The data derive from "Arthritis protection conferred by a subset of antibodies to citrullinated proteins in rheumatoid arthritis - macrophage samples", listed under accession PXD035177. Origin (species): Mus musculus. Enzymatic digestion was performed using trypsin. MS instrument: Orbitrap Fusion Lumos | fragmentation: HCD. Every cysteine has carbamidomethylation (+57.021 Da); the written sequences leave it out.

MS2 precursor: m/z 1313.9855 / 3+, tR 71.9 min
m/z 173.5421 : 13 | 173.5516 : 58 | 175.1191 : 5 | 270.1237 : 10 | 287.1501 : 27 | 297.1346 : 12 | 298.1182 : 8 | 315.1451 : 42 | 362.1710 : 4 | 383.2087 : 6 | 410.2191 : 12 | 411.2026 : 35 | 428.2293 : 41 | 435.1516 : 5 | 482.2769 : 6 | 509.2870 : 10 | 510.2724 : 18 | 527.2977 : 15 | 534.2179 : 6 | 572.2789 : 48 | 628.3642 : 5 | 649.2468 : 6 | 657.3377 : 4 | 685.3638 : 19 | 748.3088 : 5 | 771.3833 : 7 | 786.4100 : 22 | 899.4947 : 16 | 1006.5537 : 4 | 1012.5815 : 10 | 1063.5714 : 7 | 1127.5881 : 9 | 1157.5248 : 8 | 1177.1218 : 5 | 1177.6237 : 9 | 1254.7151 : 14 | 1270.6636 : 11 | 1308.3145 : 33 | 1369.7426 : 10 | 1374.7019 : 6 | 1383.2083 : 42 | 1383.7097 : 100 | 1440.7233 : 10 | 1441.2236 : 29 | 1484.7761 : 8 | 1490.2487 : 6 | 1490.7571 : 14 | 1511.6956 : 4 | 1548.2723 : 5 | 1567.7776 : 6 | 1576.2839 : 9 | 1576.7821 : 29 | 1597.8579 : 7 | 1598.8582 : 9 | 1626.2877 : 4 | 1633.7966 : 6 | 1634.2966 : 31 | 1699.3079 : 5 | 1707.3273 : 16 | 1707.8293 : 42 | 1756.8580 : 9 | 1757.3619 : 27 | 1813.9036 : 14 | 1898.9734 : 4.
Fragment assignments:
| m/z | ion |
|---|---|
| 175.1191 | y(1) +R |
| 572.2789 | y(5) |
| 685.3638 | y(6) +L |
| 786.4100 | y(7) +T |
| 899.4947 | y(8) +L |
| 1012.5815 | y(9) +L |
| 1254.7151 | y(11) +NK |
| 1369.7426 | y(12) +D |
| 1484.7761 | y(13) +D |
| 1597.8579 | y(14) +L |
| 1127.5881 | y(20)++ |
| 1177.1218 | y(21)++ +V |
| 1383.2083 | y(24)++ +PEW |
| 1440.7233 | y(25)++ +D |
| 1490.2487 | y(26)++ +V |
| 1576.2839 | y(28)++ +GD |
| 1633.7966 | y(29)++ +D |
| 1707.3273 | y(30)++ +F |
| 1756.8580 | y(31)++ +V |
| 315.1451 | b(2) +QW |
| 428.2293 | b(3) +I |
| 527.2977 | b(4) +V |
| 1374.7019 | y(24)-NH3++ |
| 1567.7776 | y(28)-NH3++ |
| 297.1346 | b(2)-H2O |
| 298.1182 | b(2)-NH3 |
| 410.2191 | b(3)-H2O |
| 411.2026 | b(3)-NH3 |
| 509.2870 | b(4)-H2O |
| 510.2724 | b(4)-NH3 |
| 657.3377 | b(5)-NH3 |
| 771.3833 | b(6)-H2O |
| 1157.5248 | b(10)-H2O |
| 287.1501 | a(2) |
| 1308.3145 | prec-NH3+++ |
| 362.1710 | internal VFD |
| 435.1516 | internal FDGD |
| 1177.6237 | y(21)++ 13C |
| 1383.7097 | y(24)++ 13C |
| 1441.2236 | y(25)++ 13C |
| 1490.7571 | y(26)++ 13C |
| 1576.7821 | y(28)++ 13C |
| 1598.8582 | y(14) 13C |
| 1707.8293 | y(30)++ 13C |
| 1757.3619 | y(31)++ 13C |
Putative peptide: QWIVFDGDVDPEWVENLNSVLDDNKLLTLPNGER
ID confidence: 0.99
Other candidates: none in contention
Modifications: none; Formula: C176H267N45O58; Error: +0.5 ppm; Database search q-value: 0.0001; From protein: Cytoplasmic dynein 1 heavy chain 1 (Dync1h1, Q9JHU4); Species: Mus musculus; Residues whose order the peaks leave open: Q1-W2, G7-D8, P11-W13, E15-V20, N24-K25, P30-E33